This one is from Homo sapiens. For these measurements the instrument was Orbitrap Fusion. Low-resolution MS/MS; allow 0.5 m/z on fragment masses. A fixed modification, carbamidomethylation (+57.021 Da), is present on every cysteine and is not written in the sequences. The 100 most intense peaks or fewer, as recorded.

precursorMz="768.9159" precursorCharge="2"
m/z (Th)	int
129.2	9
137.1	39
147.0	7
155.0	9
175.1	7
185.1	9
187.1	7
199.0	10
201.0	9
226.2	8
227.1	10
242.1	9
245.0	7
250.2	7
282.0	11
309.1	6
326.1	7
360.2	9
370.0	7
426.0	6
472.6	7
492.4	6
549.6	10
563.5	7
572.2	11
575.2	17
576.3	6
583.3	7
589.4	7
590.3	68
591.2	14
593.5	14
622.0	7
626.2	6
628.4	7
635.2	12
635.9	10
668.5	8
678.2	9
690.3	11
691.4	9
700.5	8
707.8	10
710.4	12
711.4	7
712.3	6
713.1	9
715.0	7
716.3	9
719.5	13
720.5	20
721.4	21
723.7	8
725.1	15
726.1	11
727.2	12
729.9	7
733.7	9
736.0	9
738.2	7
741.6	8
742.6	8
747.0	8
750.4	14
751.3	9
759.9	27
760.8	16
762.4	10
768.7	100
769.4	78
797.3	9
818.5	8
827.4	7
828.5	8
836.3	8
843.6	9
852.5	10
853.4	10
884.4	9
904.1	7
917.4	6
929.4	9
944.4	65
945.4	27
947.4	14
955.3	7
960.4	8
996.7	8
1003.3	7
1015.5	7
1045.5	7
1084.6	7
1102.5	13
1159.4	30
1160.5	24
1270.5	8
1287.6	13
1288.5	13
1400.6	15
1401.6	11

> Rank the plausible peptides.
K[+8.0142]LQGGTPQEPPNPR[+10.0083] (confident, 99%)

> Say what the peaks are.
* 185.1 = y1
* 250.2 = b2
* 282.0 = y2
* 360.2 = b3-H2O
* 492.4 = b5
* 572.2 = y5-H2O
* 575.2 = b6-H2O
* 590.3 = y5
* 591.2 = y5 iso1
* 690.3 = b7
* 719.5 = y6
* 759.9 = p-H2O(2+)
* 818.5 = b8
* 929.4 = b9-H2O
* 944.4 = y8
* 945.4 = y8 iso1
* 947.4 = b9
* 1045.5 = y9
* 1102.5 = y10
* 1159.4 = y11
* 1160.5 = y11 iso1
* 1287.6 = y12
* 1288.5 = y12 iso1
* 1400.6 = y13
* 1401.6 = y13 iso1

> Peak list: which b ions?
b2, b5, b7, b8 and b9.

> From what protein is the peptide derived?
Kinesin light chain 2 (KLC2, Q9H0B6), residues 563 to 576.

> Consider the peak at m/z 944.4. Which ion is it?
Peak at m/z 944.4, assigned y8: the last 8 residues (PQEPPNPR), charge 1+.